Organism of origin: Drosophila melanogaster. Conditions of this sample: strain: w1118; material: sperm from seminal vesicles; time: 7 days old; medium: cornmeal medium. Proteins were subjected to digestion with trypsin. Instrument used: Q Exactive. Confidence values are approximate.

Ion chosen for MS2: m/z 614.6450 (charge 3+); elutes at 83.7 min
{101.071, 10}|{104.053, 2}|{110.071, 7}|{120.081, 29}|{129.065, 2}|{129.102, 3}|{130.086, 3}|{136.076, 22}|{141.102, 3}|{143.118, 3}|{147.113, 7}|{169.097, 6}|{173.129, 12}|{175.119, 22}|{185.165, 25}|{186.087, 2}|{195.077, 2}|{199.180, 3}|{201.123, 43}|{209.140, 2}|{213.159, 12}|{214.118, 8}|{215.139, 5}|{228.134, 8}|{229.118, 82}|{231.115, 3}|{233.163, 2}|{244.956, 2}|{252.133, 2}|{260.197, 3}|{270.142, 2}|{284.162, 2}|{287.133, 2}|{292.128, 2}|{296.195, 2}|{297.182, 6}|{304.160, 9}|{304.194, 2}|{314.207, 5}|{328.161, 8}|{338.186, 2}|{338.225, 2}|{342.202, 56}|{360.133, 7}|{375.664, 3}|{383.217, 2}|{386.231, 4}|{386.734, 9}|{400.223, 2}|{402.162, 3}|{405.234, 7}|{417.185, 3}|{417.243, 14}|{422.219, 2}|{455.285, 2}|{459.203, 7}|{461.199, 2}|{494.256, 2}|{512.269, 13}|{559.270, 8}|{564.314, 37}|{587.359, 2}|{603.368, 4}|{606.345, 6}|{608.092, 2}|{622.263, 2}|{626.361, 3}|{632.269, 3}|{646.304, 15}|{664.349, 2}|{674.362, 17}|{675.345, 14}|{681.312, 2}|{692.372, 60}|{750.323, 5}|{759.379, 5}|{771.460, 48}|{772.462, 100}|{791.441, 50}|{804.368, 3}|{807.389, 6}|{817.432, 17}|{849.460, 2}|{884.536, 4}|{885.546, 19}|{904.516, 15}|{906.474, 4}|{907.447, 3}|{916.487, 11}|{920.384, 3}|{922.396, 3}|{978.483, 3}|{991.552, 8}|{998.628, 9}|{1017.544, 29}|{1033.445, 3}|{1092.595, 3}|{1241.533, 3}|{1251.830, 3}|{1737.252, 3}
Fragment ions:
- 175.119: y1
- 304.160: y2
- 417.243: y3
- 564.314: y4
- 692.372: y5
- 791.441: y6
- 904.516: y7
- 991.552: y8
- 1092.595: y9
- 214.118: b2
- 328.161: b3
- 459.203: b4
- 622.263: b5
- 750.323: b6
- 287.133: y2-NH3
- 400.223: y3-NH3
- 674.362: y5-H2O
- 675.345: y5-NH3
- 920.384: b8-H2O
- 360.133: internal NNM
- 101.071: imm. Q
- 104.053: imm. M
- 120.081: imm. F
- 136.076: imm. Y
ID: VNNMYQTSLVQFLER
Confidence: 0.99
Mods: none | Calculated mass: 1840.9142 Da | Mass error: -0.5 ppm | Share of listed intensity explained: 34% | Bond coverage: 13 of 14 | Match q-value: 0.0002 | Organism: Drosophila melanogaster | Neutral mass: 1840.913 Da
Looks chimeric with: DLLIPATLELK, charge 2, m/z 613.37; its peaks: y1 147.113, b2 229.118, y2 260.197, b3 342.202, b4 455.285, y5 603.368, y7 771.460